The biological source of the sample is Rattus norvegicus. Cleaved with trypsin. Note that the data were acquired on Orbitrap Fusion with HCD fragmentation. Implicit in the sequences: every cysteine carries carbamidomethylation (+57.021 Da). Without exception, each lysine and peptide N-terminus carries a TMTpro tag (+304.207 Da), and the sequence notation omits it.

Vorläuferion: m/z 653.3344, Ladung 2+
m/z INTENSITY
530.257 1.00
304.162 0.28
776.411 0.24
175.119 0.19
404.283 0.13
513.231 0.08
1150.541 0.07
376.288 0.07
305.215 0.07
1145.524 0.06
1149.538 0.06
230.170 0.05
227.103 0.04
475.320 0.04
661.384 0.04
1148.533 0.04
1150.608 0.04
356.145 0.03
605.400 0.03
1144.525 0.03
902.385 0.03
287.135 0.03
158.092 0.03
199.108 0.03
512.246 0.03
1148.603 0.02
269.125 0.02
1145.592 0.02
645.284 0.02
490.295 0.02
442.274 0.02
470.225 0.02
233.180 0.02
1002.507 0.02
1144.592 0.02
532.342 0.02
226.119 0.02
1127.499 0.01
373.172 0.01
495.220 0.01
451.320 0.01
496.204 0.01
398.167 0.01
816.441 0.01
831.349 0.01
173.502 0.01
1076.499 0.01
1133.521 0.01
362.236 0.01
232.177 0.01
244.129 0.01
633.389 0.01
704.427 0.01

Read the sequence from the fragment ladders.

Given a precursor m/z of 653.3344 and a charge of 2+, the neutral mass equals 1304.654 Da.

Take water plus a proton (19.018) as the start and read the y series from the C-terminus:
y1 175.119: +156.101 = R
y2 304.162: +129.043 = E
y4 530.257: +226.095 = possibly E + P (order not shown)
y5 645.284: +115.027 = D
y(n) 831.349: +186.065 = possibly W, or A + D, or E + G (order not shown)
y(n) 902.385: +71.036 = A
Last y ion to MH+: 403.28 = V with the terminal +304.21

b ladder from the N-terminus, baseline proton = 1.007:
b1 404.283: +403.276 = V with the terminal +304.21
b2 475.320: +71.037 = A
b3 532.342: +57.022 = G
b4 661.384: +129.042 = E
b5 776.411: +115.027 = D
b7 1002.507: +226.096 = possibly E + P (order not shown)
From the final b ion to the whole peptide (MH+ minus water): 285.14 = possibly E + R, or V + W (order not shown)

From these steps alone: VAGED<gap 226.096>ER.

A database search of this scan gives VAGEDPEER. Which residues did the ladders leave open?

PE weighs 226.095, for the gap of 226.096.
Peptide mass: 1304.653 Da (calculated).

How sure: 99%
Annotated peaks: y4 at 530.257, y2 at 304.162, b5 at 776.411, y1 at 175.119, b1 at 404.283, y4-NH3 at 513.231, a1 at 376.288, intact tag at 305.215, int. PE at 227.103, b2 at 475.320, b4 at 661.384, int. PEE at 356.145, y8 at 902.385, y2-NH3 at 287.135, y1-NH3 at 158.092, int. PE-CO at 199.108, y4-H2O at 512.246, y5 at 645.284, b7 at 1002.507, b3 at 532.342, y7 at 831.349, a4 at 633.389